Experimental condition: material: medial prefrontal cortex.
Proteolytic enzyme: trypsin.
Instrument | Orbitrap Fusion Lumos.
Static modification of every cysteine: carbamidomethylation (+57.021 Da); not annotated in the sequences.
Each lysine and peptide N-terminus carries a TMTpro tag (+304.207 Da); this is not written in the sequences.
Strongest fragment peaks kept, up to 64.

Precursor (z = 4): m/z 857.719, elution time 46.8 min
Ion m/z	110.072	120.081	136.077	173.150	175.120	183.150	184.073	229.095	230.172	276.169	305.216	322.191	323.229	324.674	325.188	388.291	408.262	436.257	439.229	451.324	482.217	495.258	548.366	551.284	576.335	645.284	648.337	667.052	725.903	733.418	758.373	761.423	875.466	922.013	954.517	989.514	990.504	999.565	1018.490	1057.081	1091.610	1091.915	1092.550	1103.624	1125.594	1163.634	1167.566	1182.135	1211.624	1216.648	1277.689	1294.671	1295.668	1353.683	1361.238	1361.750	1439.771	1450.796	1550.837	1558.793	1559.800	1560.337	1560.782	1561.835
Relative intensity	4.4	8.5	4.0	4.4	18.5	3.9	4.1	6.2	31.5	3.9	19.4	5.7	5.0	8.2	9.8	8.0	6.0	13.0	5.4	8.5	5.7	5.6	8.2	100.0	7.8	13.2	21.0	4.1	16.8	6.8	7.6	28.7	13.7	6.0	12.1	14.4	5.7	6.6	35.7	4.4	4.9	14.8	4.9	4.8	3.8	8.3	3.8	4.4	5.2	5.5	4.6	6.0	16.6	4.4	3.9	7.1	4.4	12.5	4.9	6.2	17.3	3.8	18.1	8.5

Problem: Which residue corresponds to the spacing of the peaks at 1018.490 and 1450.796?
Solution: The residue matching the gap of 432.306 is lysine (K) with a TMTpro tag, residue mass 432.302.

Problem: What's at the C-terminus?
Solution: R, that is, arginine.

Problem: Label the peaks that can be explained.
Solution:
120.08  imm F
136.08  imm Y
175.12  y1
229.10  internal NN
305.22  tag ion
322.19  y2
325.19  internal PLN
408.26  a1
436.26  b1
439.23  internal PLNN
482.22  y3
551.28  b2
645.28  y4
648.34  b3
725.90  y8²⁺
758.37  y5
761.42  b4
875.47  b5
989.51  b6
999.57  y10²⁺
1018.49  y7
1057.08  y11²⁺
1163.63  y13²⁺
1216.65  b8
1450.80  y8

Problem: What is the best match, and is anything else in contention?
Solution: MDPLNNINVDKDKPYLYCFR, 99%